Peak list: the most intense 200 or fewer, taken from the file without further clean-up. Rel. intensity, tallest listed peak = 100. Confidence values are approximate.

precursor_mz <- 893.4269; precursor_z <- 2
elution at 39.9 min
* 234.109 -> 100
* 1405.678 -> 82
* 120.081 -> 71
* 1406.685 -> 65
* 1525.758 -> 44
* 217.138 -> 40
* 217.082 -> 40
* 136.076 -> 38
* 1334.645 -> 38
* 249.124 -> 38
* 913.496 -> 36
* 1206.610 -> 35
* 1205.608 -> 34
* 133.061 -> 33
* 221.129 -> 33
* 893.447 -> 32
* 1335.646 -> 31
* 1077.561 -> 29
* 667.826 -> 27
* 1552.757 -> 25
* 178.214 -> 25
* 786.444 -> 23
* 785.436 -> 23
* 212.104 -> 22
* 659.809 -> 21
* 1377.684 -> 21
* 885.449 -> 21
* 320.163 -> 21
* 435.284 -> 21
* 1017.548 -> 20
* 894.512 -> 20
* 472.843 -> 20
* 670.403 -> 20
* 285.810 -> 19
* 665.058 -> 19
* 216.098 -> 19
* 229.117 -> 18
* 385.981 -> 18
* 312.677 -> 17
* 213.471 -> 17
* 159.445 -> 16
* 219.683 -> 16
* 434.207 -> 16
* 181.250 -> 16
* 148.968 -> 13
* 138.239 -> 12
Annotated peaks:
mz,ion
120.081,immonium F
133.061,y1
136.076,immonium Y
216.098,y2-H2O
217.082,y2-NH3
221.129,int. FT-CO
234.109,y2
249.124,int. FT
320.163,int. AFT
434.207,y4-H2O
667.826,b10²⁺
670.403,b5
785.436,b6
786.444,b6 M+1
913.496,b7
1205.608,b9
1206.610,b9 M+1
1334.645,b10
1335.646,b10 M+1
1377.684,a11
1405.678,b11
1406.685,b11 M+1
1552.757,b12
Rank 1: IRLWTDQYEEAFTN
Assignment confidence: 99%
Alternative assignments: n/a
Formula: C81H116N20O26
Theoretical neutral mass: 1784.8370 Da
Backbone bonds with an ion: 8 of 13
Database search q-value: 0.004
Measured neutral mass: 1784.839 Da

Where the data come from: The sample was sourced from Homo sapiens. Conditions of this sample: strain: HEK293T; material: cells, anti-FLAG immunoprecipitate (SETD5 gel band); genotype: Flag-SETD5 and OGT overexpression; treatment: Thiamet-G (OGA inhibitor); extract: anti-FLAG immunoprecipitation, in-gel tryptic digest. Protease used: trypsin. Acquisition details: instrument Orbitrap Fusion Lumos, fragmentation HCD.